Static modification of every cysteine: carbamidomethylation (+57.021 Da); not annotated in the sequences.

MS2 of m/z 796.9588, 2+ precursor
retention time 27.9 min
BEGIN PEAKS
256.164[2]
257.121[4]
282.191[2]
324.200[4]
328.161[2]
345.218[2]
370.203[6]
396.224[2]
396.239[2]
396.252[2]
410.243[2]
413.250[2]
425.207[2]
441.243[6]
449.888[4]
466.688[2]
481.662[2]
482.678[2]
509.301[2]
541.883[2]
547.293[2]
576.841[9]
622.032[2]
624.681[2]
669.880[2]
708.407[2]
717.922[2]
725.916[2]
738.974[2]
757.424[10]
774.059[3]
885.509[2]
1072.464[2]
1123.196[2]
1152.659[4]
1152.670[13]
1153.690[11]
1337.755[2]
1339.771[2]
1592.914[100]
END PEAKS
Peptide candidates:
1) AAIGGAPGLKPITAEAR [probable, 90%]
Modifications: none; Precursor mass error: -1.0 ppm; Backbone bonds with an ion: 7 of 16; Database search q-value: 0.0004; Source protein: Uncharacterized RNA methyltransferase CC_1326 (CC_1326, Q9A8M7); Organism: Caulobacter vibrioides; Observed mass: 1591.903 Da; Order taken from the database: P7-L9, P11-I12, T13-R17
Peak annotations: 547.293 -> y5, 757.424 -> y7, 885.509 -> y8, 1152.670 -> y11, 576.841 -> y11++, 1337.755 -> y14, 725.916 -> y15++, 256.164 -> b3, 370.203 -> b5, 441.243 -> b6, 708.407 -> b9, 410.243 -> b10-NH3++, 413.250 -> a6, 1592.914 -> p

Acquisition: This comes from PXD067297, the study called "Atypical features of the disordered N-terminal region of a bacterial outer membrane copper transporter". Origin (species): Caulobacter vibrioides NA1000. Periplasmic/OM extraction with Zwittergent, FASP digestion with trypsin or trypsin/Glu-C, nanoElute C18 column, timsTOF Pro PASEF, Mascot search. Recorded for this sample: strain: NA1000; medium: PYE. Proteins were digested with trypsin. The data come from timsTOF Pro.